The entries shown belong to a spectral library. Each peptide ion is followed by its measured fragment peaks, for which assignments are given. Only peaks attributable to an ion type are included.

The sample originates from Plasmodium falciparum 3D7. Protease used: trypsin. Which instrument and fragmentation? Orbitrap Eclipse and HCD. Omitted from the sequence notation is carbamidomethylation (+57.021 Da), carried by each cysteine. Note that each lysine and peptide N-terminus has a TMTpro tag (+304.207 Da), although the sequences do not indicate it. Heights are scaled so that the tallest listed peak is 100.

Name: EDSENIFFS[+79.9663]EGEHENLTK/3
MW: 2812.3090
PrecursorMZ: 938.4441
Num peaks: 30
110.0711 56 immonium H
120.0806 31 immonium F
239.1135 8 int EH-CO
244.0925 8 int EN
249.0978 9 int EH-H2O
267.1084 21 int EH
305.2142 33 whole tag
363.1407 7 int HEN-H2O
381.1509 7 int HEN
434.2568 25 b1
451.3200 87 y1
523.3016 16 y6++
549.2844 45 b2
552.3677 69 y2
636.3159 15 b3
665.4518 21 y3
737.3640 8 a4
765.3589 37 b4
779.4949 42 y4
851.4073 10 a5
879.4017 100 b5
904.4105 8 b13-H3PO4++
904.9086 12 b13-H3PO4++ 13C
908.5371 24 y5
964.4900 21 a6
968.9285 6 b14-H3PO4++
969.4308 8 b14-H3PO4++ 13C
992.4852 54 b6
1045.5941 10 y6
1139.5540 28 b7
Est. probability: 0.99

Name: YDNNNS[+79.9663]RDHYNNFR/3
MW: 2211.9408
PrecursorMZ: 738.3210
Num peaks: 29
110.0714 27 immonium H
112.0870 6 immonium R-NH3
120.0808 8 immonium F
136.0757 23 immonium Y
158.0925 9 y1-NH3
175.1189 35 y1
229.0931 9 int NN
305.1613 8 y2-NH3
305.2148 23 whole tag
322.1875 11 y2
419.2040 9 y3-NH3
436.2304 9 y3
468.2785 10 b1
533.2472 12 y4-NH3
550.2736 16 y4
561.2653 6 y8++
583.3060 20 b2
633.2961 15 b8-H3PO4++
697.3478 10 b3
701.8252 11 b9-H3PO4++
705.6629 66 p-H3PO4+++
705.9966 100 p-H3PO4+++ 13C
713.3373 22 y5
766.8412 48 y12-H3PO4++
833.3704 7 y6-NH3
850.3963 85 y6
947.4107 8 y7-H2O
948.4003 9 y7-NH3
965.4223 18 y7
Est. probability: 0.99

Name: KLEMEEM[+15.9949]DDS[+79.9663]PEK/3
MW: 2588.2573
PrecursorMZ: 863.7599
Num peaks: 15
305.2146 49 whole tag
369.2627 29 b1++
431.2356 10 y5-H3PO4++
451.3208 100 y1
490.3265 33 b3++
555.8465 11 b4++
580.3621 9 y2
620.3674 15 b5++
620.8688 16 b5++ 13C
677.4160 91 y3
684.8885 18 b6++
737.5145 17 b1
746.4382 19 y4-H3PO4
861.4621 19 y5-H3PO4
979.6395 13 b3
Est. probability: 0.99

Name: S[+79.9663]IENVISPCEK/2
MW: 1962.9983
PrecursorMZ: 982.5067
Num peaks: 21
244.0924 4 int EN
305.2146 47 whole tag
387.1339 4 int PCE
451.3207 66 y1
487.3209 23 b2-H3PO4
580.3630 17 y2
616.3632 17 b3-H3PO4
730.4070 43 b4-H3PO4
740.3941 8 y3
828.3834 6 b4
829.4749 54 b5-H3PO4
837.4470 100 y4
906.4717 5 y5-H2O
924.4793 60 y5
927.4561 5 b5
933.5192 32 p-H3PO4++
942.5553 29 b6-H3PO4
1029.5906 19 b7-H3PO4
1037.5634 22 y6
1136.6284 7 y7
1250.6710 6 y8
Est. probability: 0.99

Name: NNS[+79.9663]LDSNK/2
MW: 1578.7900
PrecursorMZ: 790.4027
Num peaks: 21
305.2144 52 whole tag
391.2630 9 a1
419.2577 46 b1
451.3203 45 y1
505.3054 11 a2
533.3009 36 b2
565.3637 23 y2
602.3224 47 b3-H3PO4
634.3839 6 y3-H2O
652.3957 73 y3
715.4067 18 b4-H3PO4
741.4141 100 p-H3PO4++
749.4110 6 y4-H2O
767.4224 30 y4
830.4331 41 b5-H3PO4
880.5064 19 y5
917.4650 6 b6-H3PO4
928.4099 7 b5
949.5277 16 y6-H3PO4
1031.5082 16 b7-H3PO4
1063.5717 13 y7-H3PO4
Est. probability: 0.99